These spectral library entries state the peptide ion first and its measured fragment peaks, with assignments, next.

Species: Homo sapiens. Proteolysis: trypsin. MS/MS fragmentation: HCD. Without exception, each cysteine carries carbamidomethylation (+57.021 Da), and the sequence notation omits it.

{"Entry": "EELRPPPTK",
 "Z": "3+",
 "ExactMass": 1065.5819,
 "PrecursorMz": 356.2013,
 "x": [111.237,112.087,115.087,124.184,126.054,129.103,130.087,135.192,138.093,147.113,147.763,163.713,185.103,195.077,203.396,213.086,213.994,230.150,241.083,241.987,248.161,253.166,254.163,255.018,255.637,268.978,269.976,270.162,270.191,284.009,285.010,287.007,303.020,327.198,332.918,345.213,348.214,354.167,359.030,367.248,374.083,381.225,395.747,404.756,442.266,482.273,492.253,510.268,539.322],
 "i": [0.03,0.18,0.07,0.02,0.04,0.10,0.09,0.03,0.03,0.10,0.03,0.03,0.24,0.08,0.03,0.06,0.06,0.07,0.10,0.07,0.19,0.09,0.06,0.05,0.09,0.08,0.08,0.20,0.07,0.23,1.00,0.25,0.06,0.06,0.19,0.42,0.55,0.06,0.21,0.05,0.07,0.06,0.05,0.36,0.54,0.07,0.05,0.98,0.33],
 "ann": ["","immonium R-NH3","","","","y_1-H2O+","y_1-NH3+","","","y_1+","","","","","","","","y_2-H2O+","b_2-H2O+","","y_2+","","int RP","","b_4-H2O++","","","y_5++","int LR","","","","","","","y_3+","y_6++","b_3-H2O+","","int LRP","","","y_7-H2O++","y_7++","y_4+","","","b_4-H2O+","y_5+"]}
Probability correct: 99%

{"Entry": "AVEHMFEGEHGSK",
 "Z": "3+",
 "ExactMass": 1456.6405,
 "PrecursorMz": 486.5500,
 "x": [110.072,120.082,129.103,130.087,132.081,143.118,147.113,158.060,159.092,166.062,170.060,171.113,193.109,195.088,214.617,221.104,234.145,249.099,250.082,250.171,250.673,251.121,267.109,269.107,270.161,282.121,284.125,291.167,298.156,307.649,344.169,363.166,366.179,371.241,380.140,386.838,398.150,409.221,410.215,417.845,423.850,428.228,429.854,430.186,437.216,442.239,445.704,456.755,457.257,462.876,470.590,479.923,480.549,499.337,500.340,504.779,505.281,505.780,511.222,527.210,528.226,539.260,545.219,557.268,560.796,561.299,568.257,570.738,579.755,596.278,614.292,626.267,626.767,629.393,635.271,644.277,656.259,665.284,674.264,687.347,693.809,715.324,725.323,726.316,731.277,743.334,785.394,815.443,844.366,854.379,872.400,873.390,890.401,901.395,912.500,913.504,914.494,1003.438,1021.443,1030.431],
 "i": [0.41,0.16,0.24,0.08,0.06,1.00,0.10,0.05,0.20,0.05,0.12,0.36,0.11,0.08,0.13,0.15,0.08,0.42,0.05,0.06,0.08,0.07,0.51,0.14,0.06,0.05,0.07,0.32,0.13,0.16,0.12,0.05,0.12,0.09,0.16,0.11,0.25,0.06,0.07,0.05,0.23,0.37,0.07,0.09,0.15,0.05,0.07,0.06,0.09,0.13,0.07,0.05,0.05,0.19,0.24,0.05,0.16,0.26,0.13,0.05,0.06,0.05,0.06,0.06,0.05,0.12,0.16,0.07,0.55,0.05,0.50,0.09,0.10,0.08,0.39,0.35,0.08,0.08,0.05,0.07,0.15,0.11,0.14,0.05,0.08,0.28,0.06,0.06,0.06,0.05,0.07,0.05,0.52,0.05,0.06,0.08,0.07,0.09,0.46,0.09],
 "ann": ["immonium H","immonium F","y_1-H2O+","y_1-NH3+","","a_2+","y_1+","","","","","b_2+","","int HG","y_4++","","y_2+","int EH-H2O","","","","","int EH","int HM","","int HGS","","y_3+","","y_6++","","y_7-H2O++","int VEH","","int EHM-H2O","y_10+++","int EHM","a_4+","y_4-H2O+","","","y_4+","y_11+++","y_11+++ M+1","b_4+","","y_8++","","","y_12+++","","","precursor-H2O+++","","","","","","y_9++","","","y_5-H2O+","int EHMF","y_5+","","","b_5+","","y_10++","y_6-H2O+","y_6+","","","","y_11-H2O++","y_11++","","","","","y_12++","b_6+","y_7-H2O+","","","y_7+","","","b_7+","","y_8-H2O+","a_8+","y_8+","b_8+","","","","y_9-H2O+","y_9+","b_9+"]}
Probability correct: 90%

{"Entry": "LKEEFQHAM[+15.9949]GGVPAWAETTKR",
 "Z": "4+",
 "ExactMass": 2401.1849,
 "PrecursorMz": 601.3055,
 "x": [169.098,175.120,187.088,200.139,201.088,207.113,209.428,215.140,229.119,235.108,240.134,242.151,242.187,244.167,248.119,253.094,275.712,291.830,294.935,303.216,308.676,329.052,353.199,355.177,357.175,371.229,375.217,404.261,417.247,440.247,446.239,483.258,499.300,505.312,509.986,530.286,538.278,551.280,556.790,573.041,573.289,580.278,594.295,616.278,622.792,626.336,634.354,658.330,672.327,686.349,696.407,699.833,705.391,710.363,715.005,715.438,721.010,721.344,742.373,749.431,756.371,774.422,794.877,845.419,891.471,962.508,965.508,1003.414,1059.560,1102.462,1343.648,1345.651,1374.196,2160.263],
 "i": [0.18,0.45,0.06,0.05,0.04,0.32,0.04,0.05,0.05,0.22,0.04,0.05,0.09,0.08,0.04,0.26,0.04,0.04,0.04,0.07,0.08,0.04,0.07,0.07,0.04,0.05,0.04,0.19,0.04,0.04,0.26,0.25,0.22,0.47,0.05,0.71,0.06,0.05,0.05,0.07,0.10,0.11,0.18,0.06,0.10,0.06,0.97,0.22,0.41,0.05,0.07,0.15,1.00,0.07,0.06,0.09,0.07,0.26,0.08,0.21,0.43,0.07,0.08,0.07,0.41,0.23,0.31,0.06,0.47,0.28,0.17,0.07,0.06,0.07],
 "ann": ["int PA","y_1+","","","int AE","","","","","","","","b_2+","","","","","","","y_2+","y_5-H2O++","","y_6++","int PAW","","b_3+","","y_3+","","","y_7++","","","y_4+","","y_9++","","","","","","","","","b_11++","","y_5+","","b_12++","","","","y_6+","y_13++","","","y_19+++","","","","b_14++","","","","y_7+","y_8+","","","y_9+","","b_12+","","",""]}
Probability correct: 99%

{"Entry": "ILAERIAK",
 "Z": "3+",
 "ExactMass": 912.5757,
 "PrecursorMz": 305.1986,
 "x": [111.117,112.087,115.087,129.102,130.086,147.113,155.081,157.108,157.133,173.092,185.113,185.128,199.180,200.139,201.087,201.124,207.112,218.150,221.642,225.171,226.118,227.175,235.640,242.198,244.171,251.113,257.160,268.141,269.124,270.192,278.184,286.150,299.687,308.691,313.234,313.704,314.174,329.192,331.234,335.205,335.699,339.178,340.160,341.229,342.215,344.211,357.187,359.239,364.197,371.240,382.207,400.753,425.248,435.234,442.276,452.257,453.244,469.286,469.333,470.268,487.336,488.282,497.321,498.265,513.314,523.302,524.286,541.309,555.361,558.333,559.319,581.344,582.369,583.356,598.366,599.356,616.377,626.397,628.394,637.373,651.394,654.392,669.404,670.393,671.407,672.404,687.414,697.397],
 "i": [0.03,0.03,0.03,0.70,0.70,0.52,0.05,0.03,0.42,0.13,0.01,0.20,0.74,0.07,0.09,0.03,0.01,0.19,0.11,0.06,0.02,0.10,0.01,0.01,0.08,0.04,0.15,0.02,0.08,0.03,0.08,0.06,0.05,0.06,0.03,0.06,0.01,0.05,0.06,0.01,0.03,0.01,0.11,0.05,0.04,0.88,0.67,0.16,0.03,0.05,0.01,0.39,0.03,0.01,0.23,0.02,0.07,0.08,0.04,0.62,0.28,0.27,0.01,0.01,0.46,0.01,0.03,0.68,0.08,0.06,0.62,0.04,0.04,0.15,0.24,0.18,0.77,0.23,0.01,0.01,0.02,0.29,0.18,0.14,0.07,0.18,1.00,0.01],
 "ann": ["","immonium R-NH3","","y_1-H2O+","y_1-NH3+","y_1+","","","int LA-CO","int AE-CO","","int LA","a_2+","y_2-H2O+","int AE","y_2-NH3+","","y_2+","","","","b_2+","","int RI-CO","y_4++","","","int ER-H2O","","int RI","","int ER","y_5-H2O++","y_5++","","","","","y_3+","y_6-H2O++","y_6-NH3++","int AER-H2O","","int RIA","","y_6++","int AER","","","","","y_7++","","","","","","","","int LAER","y_4+","","","","","","","","a_5+","","","","","b_5+","y_5-H2O+","y_5-NH3+","y_5+","","","","","","y_6-H2O+","y_6-NH3+","","","y_6+",""]}
Probability correct: 99%